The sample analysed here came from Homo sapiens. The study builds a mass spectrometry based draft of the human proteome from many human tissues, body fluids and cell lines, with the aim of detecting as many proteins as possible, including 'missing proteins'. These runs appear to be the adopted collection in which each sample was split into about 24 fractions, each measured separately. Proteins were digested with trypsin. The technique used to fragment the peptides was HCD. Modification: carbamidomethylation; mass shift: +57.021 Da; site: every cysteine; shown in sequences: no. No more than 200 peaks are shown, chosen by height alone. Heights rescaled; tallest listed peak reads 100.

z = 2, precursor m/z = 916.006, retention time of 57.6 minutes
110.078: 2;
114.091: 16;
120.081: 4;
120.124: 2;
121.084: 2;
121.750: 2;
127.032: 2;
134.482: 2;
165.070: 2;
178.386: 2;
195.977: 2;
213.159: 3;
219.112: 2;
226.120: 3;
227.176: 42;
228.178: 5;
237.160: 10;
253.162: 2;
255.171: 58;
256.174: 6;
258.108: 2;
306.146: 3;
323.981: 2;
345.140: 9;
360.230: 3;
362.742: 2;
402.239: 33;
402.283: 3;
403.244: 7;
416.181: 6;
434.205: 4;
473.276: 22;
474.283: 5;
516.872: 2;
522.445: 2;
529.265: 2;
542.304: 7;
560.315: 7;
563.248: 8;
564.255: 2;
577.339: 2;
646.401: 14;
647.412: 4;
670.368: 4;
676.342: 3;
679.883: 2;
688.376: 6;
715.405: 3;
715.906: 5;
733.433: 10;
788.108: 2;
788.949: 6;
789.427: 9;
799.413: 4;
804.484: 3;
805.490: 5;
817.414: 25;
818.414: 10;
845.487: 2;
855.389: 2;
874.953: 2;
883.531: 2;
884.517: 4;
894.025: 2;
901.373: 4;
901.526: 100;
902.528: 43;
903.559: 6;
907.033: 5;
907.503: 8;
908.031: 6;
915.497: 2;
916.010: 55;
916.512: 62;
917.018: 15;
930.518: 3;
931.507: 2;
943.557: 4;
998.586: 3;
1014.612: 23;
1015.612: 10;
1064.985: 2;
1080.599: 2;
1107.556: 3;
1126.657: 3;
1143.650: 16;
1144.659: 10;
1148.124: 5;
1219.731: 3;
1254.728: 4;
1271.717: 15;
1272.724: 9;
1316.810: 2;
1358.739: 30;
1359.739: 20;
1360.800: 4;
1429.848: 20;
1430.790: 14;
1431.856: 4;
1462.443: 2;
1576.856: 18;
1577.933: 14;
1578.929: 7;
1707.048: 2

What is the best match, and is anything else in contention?
- [+42.0106]-VLFASQEIPASPFRVK, 0.99

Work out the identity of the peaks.
402.283 is y3, 646.401 is y5, 733.433 is y6, 804.484 is y7, 901.526 is y8, 1014.612 is y9, 1143.650 is y10, 1271.717 is y11, 1358.739 is y12, 679.883 is y12++, 715.405 is y13++, 1576.856 is y14, 845.487 is y15++, 255.171 is b2, 402.239 is b3, 473.276 is b4, 560.315 is b5, 688.376 is b6, 817.414 is b7, 883.531 is y8-H2O, 884.517 is y8-NH3, 237.160 is b2-H2O, 542.304 is b5-H2O, 670.368 is b6-H2O, 799.413 is b7-H2O, 114.091 is a1, 227.176 is a2, 907.503 is precursor-NH3++, 916.010 is precursor++, 219.112 is int. FA, 258.108 is int. QE, 306.146 is int. FAS, 345.140 is int. SQE, 403.244 is int. FRV, 416.181 is int. ASQE, 434.205 is int. FASQ, 120.081 is immonium F, 228.178 is a2 isotope, 256.174 is b2 isotope, 474.283 is b4 isotope, 715.906 is y13++ isotope, 818.414 is b7 isotope, 902.528 is y8 isotope, 916.512 is precursor++ isotope, 917.018 is precursor++ 2nd isotope, 1015.612 is y9 isotope, 1144.659 is y10 isotope, 1272.724 is y11 isotope, 1359.739 is y12 isotope

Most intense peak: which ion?
m/z 901.526: y8, the last 8 residues (PASPFRVK), charge 1+.